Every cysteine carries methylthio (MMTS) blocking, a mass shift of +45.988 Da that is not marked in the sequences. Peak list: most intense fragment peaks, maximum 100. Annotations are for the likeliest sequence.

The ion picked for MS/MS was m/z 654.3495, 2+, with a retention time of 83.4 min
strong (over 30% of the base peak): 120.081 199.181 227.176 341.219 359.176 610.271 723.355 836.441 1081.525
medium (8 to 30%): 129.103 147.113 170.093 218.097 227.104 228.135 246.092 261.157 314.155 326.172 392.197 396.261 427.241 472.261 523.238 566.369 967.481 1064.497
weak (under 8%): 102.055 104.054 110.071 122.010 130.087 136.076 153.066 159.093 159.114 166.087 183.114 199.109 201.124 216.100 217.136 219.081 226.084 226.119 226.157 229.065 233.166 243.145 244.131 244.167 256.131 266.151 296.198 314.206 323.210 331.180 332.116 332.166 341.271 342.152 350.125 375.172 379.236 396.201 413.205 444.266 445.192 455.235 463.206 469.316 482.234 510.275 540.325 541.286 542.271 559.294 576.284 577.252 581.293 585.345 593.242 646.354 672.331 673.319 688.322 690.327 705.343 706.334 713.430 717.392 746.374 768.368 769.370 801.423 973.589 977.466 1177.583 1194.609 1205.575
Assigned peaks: y1 +K = 147.113 | y2 +N = 261.157 | y3 +M = 392.197 | y4 +M = 523.238 | y5 +S = 610.271 | y6 +L = 723.355 | y7 +I = 836.441 | y8 +M = 967.481 | y9 +N = 1081.525 | y10 +L = 1194.609 | b2 +LL = 227.176 | b3 +N = 341.219 | b4 +M = 472.261 | b5 +I = 585.345 | y1-H2O = 129.103 | y1-NH3 = 130.087 | y2-H2O = 243.145 | y2-NH3 = 244.131 | y3-NH3 = 375.172 | y5-NH3 = 593.242 | y6-H2O = 705.343 | y6-NH3 = 706.334 | y9-NH3 = 1064.497 | y10-NH3 = 1177.583 | b3-H2O = 323.210 | b4-NH3 = 455.235 | a2 = 199.181 | a4 = 444.266 | int(LS-H2O) = 183.114 | int(LS) = 201.124 | int(NM-CO) = 218.097 | int(SM) = 219.081 | int(LN) = 228.135 | int(NM) = 246.092 | int(ILS-H2O) = 296.198 | int(LSM-H2O) = 314.155 | int(ILS) = 314.206 | int(LSM) = 332.166 | int(LNM) = 359.176 | int(LSMM) = 463.206 | imm(M) = 104.054
Likeliest peptide: LLNMILSMMNK (99%)
Modifications: none
Error: +2.5 ppm
Protein's organism: Saccharomyces cerevisiae
Measured neutral mass: 1306.684 Da
Order not shown by the fragments: none

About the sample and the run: Organism: Saccharomyces cerevisiae. Conditions of this sample: material: mitochondria; method: Orbitrap Exploris 480, DDA positive mode. Proteins were cut into peptides with trypsin.